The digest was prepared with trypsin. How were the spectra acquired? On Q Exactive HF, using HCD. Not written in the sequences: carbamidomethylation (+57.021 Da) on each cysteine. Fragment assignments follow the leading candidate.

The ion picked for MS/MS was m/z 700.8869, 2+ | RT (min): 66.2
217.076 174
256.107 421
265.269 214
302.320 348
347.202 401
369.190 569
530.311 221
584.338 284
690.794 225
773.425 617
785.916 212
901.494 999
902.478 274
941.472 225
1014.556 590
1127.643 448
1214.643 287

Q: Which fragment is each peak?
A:
| m/z | ion |
|---|---|
| 256.107 | b(2)-H2O+ |
| 347.202 | y(3)+ |
| 369.190 | b(3)-H2O+ |
| 773.425 | y(6)+ |
| 901.494 | y(7)+ |
| 1014.556 | y(8)+ |
| 1127.643 | y(9)+ |

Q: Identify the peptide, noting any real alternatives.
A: WSLLQQQK(+42.01)TAR
Confidence: firm